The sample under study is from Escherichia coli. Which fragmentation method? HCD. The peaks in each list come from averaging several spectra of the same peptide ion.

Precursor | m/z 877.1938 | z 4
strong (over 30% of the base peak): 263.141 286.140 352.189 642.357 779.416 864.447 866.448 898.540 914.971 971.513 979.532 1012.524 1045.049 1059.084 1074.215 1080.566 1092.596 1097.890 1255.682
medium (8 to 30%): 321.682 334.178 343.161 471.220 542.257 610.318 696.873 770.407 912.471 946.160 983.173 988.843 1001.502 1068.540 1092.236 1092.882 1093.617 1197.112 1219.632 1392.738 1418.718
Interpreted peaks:
642.357 y6
321.682 y6++
779.416 y7 +H
866.448 y8 +S
979.532 y9 +L
1255.682 y11 +YL
1392.738 y12 +H
696.873 y12++
770.407 y13++ +F
864.447 y15++ +ST
914.971 y16++ +T
610.318 y16+++
971.513 y17++ +L
1045.049 y18++ +F
1080.566 y19++ +A
912.471 y25+++
1418.718 y26++ +T
946.160 y26+++
988.843 y27+++ +Q
1012.524 y28+++ +A
1074.215 y30+++ +GQ
1097.890 y31+++ +A
286.140 b3 +DVA
343.161 b4 +G
471.220 b5 +Q
542.257 b6 +A
Proposed peptides:
  DVAGQAQTGTGKTMAFLTSTFHYLLSHPAIADR	0.99
Modifications: none
Molecular formula: C155H241N43O48S
Calculated monoisotopic mass: 3504.7460 Da
Protein match: ATP-dependent RNA helicase RhlB (rhlB, P0A8J8)
Position in protein: 48-80
Species: Escherichia coli
Stretches of unproven order: D1-V2, G9-M14, S19-T20, Y23-L24, P28-R33